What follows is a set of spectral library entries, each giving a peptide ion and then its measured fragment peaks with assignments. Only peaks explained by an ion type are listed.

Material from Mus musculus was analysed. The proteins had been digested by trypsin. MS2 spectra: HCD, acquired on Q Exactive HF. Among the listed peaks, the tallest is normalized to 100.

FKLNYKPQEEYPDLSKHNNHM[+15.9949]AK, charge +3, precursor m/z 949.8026
1. 1652.796; 25 (b13)
2. 1440.722; 43 (b11)
3. 1407.669; 53 (y12)
4. 1277.643; 36 (b10)
5. 1195.606; 16 (y10)
6. 1173.558; 24 (b19^2)
7. 1131.588; 17 (b9-NH3)
8. 1091.517; 23 (y18^2)
9. 1082.512; 33 (y9)
10. 1027.472; 100 (y17^2)
11. 1018.953; 22 (y17-NH3^2)
12. 1018.476; 23 (y17-H2O^2)
13. 995.473; 70 (y8)
14. 944.463; 49 (precursor-NH3^3 13C)
15. 944.124; 24 (precursor-NH3^3)
16. 867.390; 73 (y7)
17. 858.076; 17 (y21^3)
18. 803.385; 29 (y7-CH4SO)
19. 794.456; 100 (b6)
20. 785.871; 27 (y13^2)
21. 730.333; 36 (y6)
22. 704.350; 42 (y12^2)
23. 672.346; 26 (y12-CH4SO^2)
24. 666.361; 65 (b5)
25. 649.332; 17 (b5-NH3)
26. 647.267; 23 (PQEEY internal)
27. 638.366; 16 (a5)
28. 598.301; 43 (y10^2)
29. 566.304; 15 (b9-NH3^2)
30. 503.294; 29 (b4)
31. 502.253; 31 (y4)
32. 486.268; 22 (b4-NH3)
33. 484.205; 16 (PQEE internal)
34. 434.197; 18 (y7^2)
35. 391.196; 23 (LNY internal)
36. 389.254; 46 (b3)
37. 371.243; 25 (b3-H2O)
38. 365.185; 29 (y3)
39. 355.160; 20 (PQE internal)
40. 301.186; 15 (y3-CH4SO)
41. 292.165; 19 (YK internal)
42. 276.170; 78 (b2)
43. 228.134; 24 (LN internal)
44. 226.117; 18 (PQ internal)
45. 218.150; 18 (y2)
46. 213.087; 17 (PD internal)
Confidence: confident, 99%

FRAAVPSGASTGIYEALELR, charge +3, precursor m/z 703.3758
1. 1251.663; 10 (y11)
2. 1215.642; 18 (b13)
3. 1164.630; 15 (y10)
4. 1102.563; 36 (b12)
5. 1063.577; 46 (y9)
6. 1045.555; 4 (b11)
7. 1017.544; 4 (a11)
8. 1006.555; 20 (y8)
9. 944.497; 10 (b10)
10. 926.482; 10 (b10-H2O)
11. 893.472; 100 (y7)
12. 857.462; 30 (b9)
13. 829.464; 15 (a9)
14. 786.427; 25 (b8)
15. 730.409; 43 (y6)
16. 729.406; 5 (b7)
17. 712.403; 3 (y6-H2O)
18. 601.367; 44 (y5)
19. 545.320; 43 (b5)
20. 542.781; 9 (b12-H2O^2)
21. 530.332; 15 (y4)
22. 517.324; 9 (a5)
23. 514.267; 3 (b11-H2O^2)
24. 447.244; 3 (y7^2)
25. 446.250; 4 (b4)
26. 429.236; 10 (b9^2)
27. 417.246; 14 (y3)
28. 393.717; 5 (b8^2)
29. 384.711; 7 (b8-H2O^2)
30. 364.152; 4 (YEA internal)
31. 313.150; 6 (PSGA internal)
32. 293.113; 8 (YE internal)
33. 288.202; 25 (y2)
34. 271.177; 3 (y2-NH3)
35. 265.117; 5 (YE-CO internal)
36. 242.113; 3 (PSG internal)
37. 224.102; 5 (PSG-H2O internal)
38. 175.119; 11 (y1)
Confidence: confident, 99%